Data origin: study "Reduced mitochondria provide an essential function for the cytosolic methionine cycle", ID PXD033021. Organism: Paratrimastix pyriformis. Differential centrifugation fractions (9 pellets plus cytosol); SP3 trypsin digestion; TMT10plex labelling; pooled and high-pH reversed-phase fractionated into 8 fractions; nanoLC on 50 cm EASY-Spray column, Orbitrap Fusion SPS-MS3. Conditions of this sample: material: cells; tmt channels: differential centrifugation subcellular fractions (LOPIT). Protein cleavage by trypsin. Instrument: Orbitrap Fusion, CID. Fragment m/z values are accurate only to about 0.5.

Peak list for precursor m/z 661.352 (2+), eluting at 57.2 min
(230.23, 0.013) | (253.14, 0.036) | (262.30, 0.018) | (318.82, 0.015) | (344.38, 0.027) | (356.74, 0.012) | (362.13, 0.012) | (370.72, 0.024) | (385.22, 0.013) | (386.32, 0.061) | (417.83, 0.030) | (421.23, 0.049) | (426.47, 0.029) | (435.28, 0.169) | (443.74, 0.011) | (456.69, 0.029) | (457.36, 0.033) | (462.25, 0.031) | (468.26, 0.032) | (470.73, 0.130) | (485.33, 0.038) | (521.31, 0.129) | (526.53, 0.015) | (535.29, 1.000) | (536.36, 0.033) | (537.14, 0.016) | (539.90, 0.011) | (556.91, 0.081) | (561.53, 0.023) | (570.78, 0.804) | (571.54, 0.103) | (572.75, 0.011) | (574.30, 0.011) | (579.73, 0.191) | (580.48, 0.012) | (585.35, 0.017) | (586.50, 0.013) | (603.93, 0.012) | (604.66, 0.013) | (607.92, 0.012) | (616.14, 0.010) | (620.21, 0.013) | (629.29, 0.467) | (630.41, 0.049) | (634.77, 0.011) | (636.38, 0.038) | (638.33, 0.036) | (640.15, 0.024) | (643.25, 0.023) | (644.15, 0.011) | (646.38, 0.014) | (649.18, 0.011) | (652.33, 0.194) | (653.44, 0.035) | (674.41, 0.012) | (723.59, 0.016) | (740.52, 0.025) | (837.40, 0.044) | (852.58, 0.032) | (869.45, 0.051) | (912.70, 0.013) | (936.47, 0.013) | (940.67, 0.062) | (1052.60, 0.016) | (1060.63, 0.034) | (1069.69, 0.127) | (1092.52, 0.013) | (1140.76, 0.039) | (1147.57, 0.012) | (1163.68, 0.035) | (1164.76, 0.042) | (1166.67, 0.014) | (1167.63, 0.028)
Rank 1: (tmt)-RVPASEAEAY
Assignment confidence: 0.99
PTMs: a TMT 6/10/11-plex tag on the N-terminus; Elemental formula: C55[13C]4H93N14[15N]O19; Bond coverage: 7 of 9; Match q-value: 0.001; Neutral mass: 1320.689 Da; Peptide ends: one end was not made by the enzyme
Matched peaks: b8(2+) = 535.29, b9(2+) = 570.78, prec-H2O(2+) = 652.33, b6(2+) or y4-H2O = 435.28, b7(2+) = 470.73, b8 = 1069.69, b7 = 940.67, b1 = 386.32, b6 = 869.45, y8 = 837.40, b9 = 1140.76, b4-NH3 = 636.38, b2 = 485.33, y2 = 253.14, a2 = 457.36, b6-NH3 = 852.58, b2-NH3 = 468.26, b5 = 740.52